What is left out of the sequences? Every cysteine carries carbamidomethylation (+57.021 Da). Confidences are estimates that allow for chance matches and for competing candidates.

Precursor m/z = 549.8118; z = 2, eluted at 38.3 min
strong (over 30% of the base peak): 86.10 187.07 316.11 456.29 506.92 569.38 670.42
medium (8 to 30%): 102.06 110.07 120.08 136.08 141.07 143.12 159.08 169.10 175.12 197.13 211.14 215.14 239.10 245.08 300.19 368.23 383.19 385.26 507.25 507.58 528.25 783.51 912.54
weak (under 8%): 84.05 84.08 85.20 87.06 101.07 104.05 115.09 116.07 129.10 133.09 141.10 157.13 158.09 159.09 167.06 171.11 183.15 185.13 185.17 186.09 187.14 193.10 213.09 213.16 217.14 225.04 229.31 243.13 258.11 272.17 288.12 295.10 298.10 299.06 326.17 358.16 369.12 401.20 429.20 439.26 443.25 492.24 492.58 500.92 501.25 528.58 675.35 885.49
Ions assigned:
84.05	imm(E-H2O)
86.10	imm(L/I)
102.06	imm(E)
141.10	internal AP-CO
157.13	internal LA-CO
158.09	y1-NH3
159.08	a2
169.10	internal AP
175.12	y1
183.15	internal PI-CO
185.13	internal LA
187.07	b2
187.14	internal IT-CO
197.13	internal IT-H2O
211.14	internal PI
215.14	internal IT
243.13	internal EI
245.08	internal DE
288.12	a3
298.10	b3-H2O
316.11	b3
358.16	internal DEI
368.23	y3-NH3
385.26	y3
401.20	a4
429.20	b4
439.26	y4-NH3
456.29	y4
569.38	y5
670.42	y6
783.51	y7
912.54	y8
First choice: ADEITLAPIR - 0.99
Calculated mass: 1097.6081 Da
Explained intensity: 68%
Source protein: Cell envelope integrity protein EipA (eipA, A0A0H3C6G3)
Organism: Caulobacter vibrioides

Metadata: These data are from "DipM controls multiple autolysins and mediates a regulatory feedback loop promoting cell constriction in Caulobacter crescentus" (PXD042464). The sample material stems from Caulobacter vibrioides. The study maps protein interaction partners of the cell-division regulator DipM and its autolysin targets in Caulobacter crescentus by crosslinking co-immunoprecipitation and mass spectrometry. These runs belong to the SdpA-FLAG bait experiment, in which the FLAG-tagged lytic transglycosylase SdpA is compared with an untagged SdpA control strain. Conditions of this sample: strain: NA1000 derivative; material: cells; extract: anti-FLAG co-immunoprecipitation after formaldehyde crosslinking. Digestion: trypsin. MS2 spectra: HCD, acquired on Q Exactive Plus.